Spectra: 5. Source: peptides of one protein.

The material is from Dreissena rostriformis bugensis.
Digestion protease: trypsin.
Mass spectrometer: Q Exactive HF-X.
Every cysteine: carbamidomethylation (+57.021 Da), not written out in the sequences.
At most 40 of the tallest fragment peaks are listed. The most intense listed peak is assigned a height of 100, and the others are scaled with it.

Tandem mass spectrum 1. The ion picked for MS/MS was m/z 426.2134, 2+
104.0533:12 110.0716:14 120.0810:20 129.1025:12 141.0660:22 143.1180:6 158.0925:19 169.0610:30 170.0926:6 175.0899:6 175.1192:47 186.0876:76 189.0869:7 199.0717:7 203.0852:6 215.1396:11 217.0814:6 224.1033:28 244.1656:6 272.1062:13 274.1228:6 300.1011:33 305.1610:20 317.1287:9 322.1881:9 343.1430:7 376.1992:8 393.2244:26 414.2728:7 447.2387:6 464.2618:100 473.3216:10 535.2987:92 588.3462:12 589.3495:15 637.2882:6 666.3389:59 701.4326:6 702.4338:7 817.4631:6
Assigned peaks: imm(M) 104.05; imm(F) 120.08; a2 158.09; b2-NH3 169.06; MA-CO internal 175.09; y1 175.12; b2 186.09; MA internal 203.09; MAA internal 274.12; b3-NH3 300.10; y2-NH3 305.16; b3 317.13; y2 322.19; y3-NH3 376.20; y3 393.22; y4-NH3 447.24; y4 464.26; y5 535.30; y6 666.34
Top hit: ANMAAAFR
Conf.: secure
Not ruled out: none

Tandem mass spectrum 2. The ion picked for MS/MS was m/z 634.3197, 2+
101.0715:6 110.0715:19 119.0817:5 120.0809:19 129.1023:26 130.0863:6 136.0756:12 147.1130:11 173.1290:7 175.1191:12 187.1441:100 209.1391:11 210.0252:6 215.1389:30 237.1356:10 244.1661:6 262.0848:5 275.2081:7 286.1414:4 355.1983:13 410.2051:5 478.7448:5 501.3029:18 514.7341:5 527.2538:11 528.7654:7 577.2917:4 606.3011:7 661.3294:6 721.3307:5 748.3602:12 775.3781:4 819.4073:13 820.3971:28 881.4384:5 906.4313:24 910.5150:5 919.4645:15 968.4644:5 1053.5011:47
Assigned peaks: imm(F) 120.08; y1-H2O 129.10; y1-NH3 130.09; y1 147.11; a2 187.14; b2 215.14; y2 275.21; PEK internal 355.20; y7++ 410.21; y4 501.30; y9++ 527.25; y5 661.33; y6 748.36; y7 819.41; y8 906.43; y9 1053.50
Top hit: TIFSASCPEKK
Conf.: secure
Not ruled out: none

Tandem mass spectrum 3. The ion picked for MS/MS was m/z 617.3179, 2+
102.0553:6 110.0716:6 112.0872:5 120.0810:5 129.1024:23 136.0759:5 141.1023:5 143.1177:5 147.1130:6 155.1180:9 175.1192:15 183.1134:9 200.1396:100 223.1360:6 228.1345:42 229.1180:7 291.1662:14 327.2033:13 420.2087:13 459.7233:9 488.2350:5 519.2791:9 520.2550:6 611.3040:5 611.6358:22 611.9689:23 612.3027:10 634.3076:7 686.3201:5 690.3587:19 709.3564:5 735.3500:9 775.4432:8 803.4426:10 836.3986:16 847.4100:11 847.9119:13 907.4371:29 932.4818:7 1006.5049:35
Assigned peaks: imm(E) 102.06; y1-H2O 129.10; y1 147.11; a2 200.14; b2 228.13; VE internal 229.12; y3 291.17; b3 327.20; y4 420.21; y5 519.28; y6 634.31; y7 735.35; y8 836.40; y9 907.44; y10 1006.50
Top hit: NIVATTDVESGK
Conf.: secure
Not ruled out: none
Probably mixed in: RFESIGLENTEENRR, 3+, precursor 617.31. Ions: y1 175.12; b4 520.26; b6 690.36; b7 803.44; b8 932.48

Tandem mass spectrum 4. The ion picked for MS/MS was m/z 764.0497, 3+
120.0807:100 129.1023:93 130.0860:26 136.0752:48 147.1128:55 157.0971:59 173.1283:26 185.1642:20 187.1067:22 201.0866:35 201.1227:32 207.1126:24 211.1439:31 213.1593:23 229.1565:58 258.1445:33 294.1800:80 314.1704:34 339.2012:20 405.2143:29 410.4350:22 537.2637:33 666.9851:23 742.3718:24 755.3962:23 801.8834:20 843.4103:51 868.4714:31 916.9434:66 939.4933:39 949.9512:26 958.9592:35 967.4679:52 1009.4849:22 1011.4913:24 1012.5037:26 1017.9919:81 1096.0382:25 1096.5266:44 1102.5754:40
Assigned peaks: imm(F) 120.08; a2 129.10; y1-NH3 130.09; y1 147.11; b2 157.10; VT-CO internal 173.13; VT internal 201.12; GVT internal 258.14; y2 294.18; b4-H2O 339.20; y3-H2O 405.21; y4 537.26; y14++ 843.41; y15++ 916.94; y16-NH3++ 958.96; y16++ 967.47; y17-NH3++ 1009.48; y17++ 1017.99; y19++ 1096.04
Top hit: VGVTTFSDTSRLDFNLNEFK
Conf.: secure
Not ruled out: none

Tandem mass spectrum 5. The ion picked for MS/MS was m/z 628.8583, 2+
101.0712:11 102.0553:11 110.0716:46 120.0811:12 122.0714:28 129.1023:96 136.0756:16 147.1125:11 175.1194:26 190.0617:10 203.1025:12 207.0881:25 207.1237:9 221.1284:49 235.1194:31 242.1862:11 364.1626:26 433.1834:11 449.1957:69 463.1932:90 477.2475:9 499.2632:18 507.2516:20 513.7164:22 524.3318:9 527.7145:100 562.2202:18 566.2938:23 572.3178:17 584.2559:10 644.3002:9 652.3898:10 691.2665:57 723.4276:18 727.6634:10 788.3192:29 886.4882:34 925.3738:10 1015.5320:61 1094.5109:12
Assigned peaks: imm(Q) 101.07; imm(E) 102.06; imm(H) 110.07; imm(Y) 136.08; y1 175.12; b2 242.19; y8-H2O++ 499.26; y4 524.33; y9++ 572.32; y5 652.39; y6 723.43; y7 886.49; y8 1015.53
Top hit: LKEYAQHLVR
Conf.: secure
Not ruled out: none

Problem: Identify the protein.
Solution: Uncharacterized protein (DPMN_184266, A0A9D4I679, Dreissena polymorpha).